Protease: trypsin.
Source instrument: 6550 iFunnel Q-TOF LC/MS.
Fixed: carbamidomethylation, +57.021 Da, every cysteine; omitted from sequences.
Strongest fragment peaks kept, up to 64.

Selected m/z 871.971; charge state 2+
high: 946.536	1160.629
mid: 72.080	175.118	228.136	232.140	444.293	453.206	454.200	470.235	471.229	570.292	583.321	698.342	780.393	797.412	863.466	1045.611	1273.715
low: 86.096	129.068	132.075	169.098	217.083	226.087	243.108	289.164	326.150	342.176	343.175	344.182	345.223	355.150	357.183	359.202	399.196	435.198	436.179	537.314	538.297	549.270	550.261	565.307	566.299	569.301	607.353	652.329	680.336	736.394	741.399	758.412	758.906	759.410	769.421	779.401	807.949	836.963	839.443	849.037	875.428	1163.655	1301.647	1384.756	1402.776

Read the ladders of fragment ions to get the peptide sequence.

Taking the precursor at m/z 871.971 with its charge of 2+, we get a neutral mass of 1741.927 Da.

y series read C-terminus first; origin at water plus a proton (19.018):
y1 175.118: +156.100 = R
y2 232.140: +57.022 = G
y3 345.223: +113.083 = L/I
y4 444.293: +99.070 = V
y5 607.353: +163.060 = Y
y6 736.394: +129.041 = E
y8 946.536: +210.142 = a gap, perhaps L/I + P
y9 1045.611: +99.075 = V
y10 1160.629: +115.018 = D
y11 1273.715: +113.086 = L/I
From the final y ion to the whole peptide (MH+): 469.22 = an open gap

For the b series, read from the N-terminus and start from a proton (1.007):
b(n) 129.068: +128.061 = a gap, perhaps Q, or A + G
b(n) 228.136: +99.068 = V
b(n) 342.176: +114.040 = N
b(n) 470.235: +128.059 = Q
b(n) 583.321: +113.086 = L/I
b(n) 698.342: +115.021 = D
b(n) 797.412: +99.070 = V

Combined: (128.061 Da)VNQLDV(210.142 Da)EYVLGR. These steps give only the mass of each gap. L = Leu or Ile.

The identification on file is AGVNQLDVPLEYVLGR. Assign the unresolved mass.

- AG: calculated 128.059, observed 128.061
- PL: calculated 210.137, observed 210.142
The whole peptide comes to 1741.936 Da, against 1741.927 measured.

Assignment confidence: high
Peak annotations: 175.12 y1, 232.14 y2, 345.22 y3, 444.29 y4, 607.35 y5, 736.39 y6, 946.54 y8, 1045.61 y9, 1160.63 y10, 1273.72 y11, 758.41 y13²⁺, 807.95 y14²⁺, 129.07 b2, 228.14 b3, 342.18 b4, 470.24 b5, 583.32 b6, 698.34 b7, 797.41 b8, 1384.76 y12-NH3, 453.21 b5-NH3, 565.31 b6-H2O, 566.30 b6-NH3, 680.34 b7-H2O, 779.40 b8-H2O, 780.39 b8-NH3, 769.42 a8, 863.47 p-NH3²⁺, 243.11 internal NQ, 399.20 internal GVNQ, 72.08 imm V, 86.10 imm L/I